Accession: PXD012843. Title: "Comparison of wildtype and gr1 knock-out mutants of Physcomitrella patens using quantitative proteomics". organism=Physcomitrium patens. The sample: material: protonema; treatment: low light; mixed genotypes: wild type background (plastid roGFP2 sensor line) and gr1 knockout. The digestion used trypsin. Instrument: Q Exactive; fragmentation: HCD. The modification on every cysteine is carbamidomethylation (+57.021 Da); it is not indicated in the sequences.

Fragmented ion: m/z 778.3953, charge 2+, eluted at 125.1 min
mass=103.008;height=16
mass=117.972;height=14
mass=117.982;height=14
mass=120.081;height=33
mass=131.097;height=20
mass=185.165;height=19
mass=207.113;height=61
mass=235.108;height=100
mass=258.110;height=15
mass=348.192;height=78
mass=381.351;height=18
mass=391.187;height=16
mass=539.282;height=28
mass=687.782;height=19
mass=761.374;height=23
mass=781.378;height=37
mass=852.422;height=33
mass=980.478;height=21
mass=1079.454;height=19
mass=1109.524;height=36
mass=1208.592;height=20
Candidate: SFLVEQAGGQSFTGK
Confidence: 0.99
Runners-up: none found
PTMs: none
Formula: C69H106N18O23
Calculated mass: 1554.7678 Da
Mass error: +5.3 ppm
Explained intensity: 72%
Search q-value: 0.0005
Measured neutral mass: 1554.776 Da
Peptide ends: one end was not made by the enzyme
Explained peaks:
immonium F	120.081
a2+	207.113
b2+	235.108
int EQ	258.110
b3+	348.192
y5+	539.282
y8+	781.378
y9+	852.422
y10+	980.478
y11+	1109.524
y12+	1208.592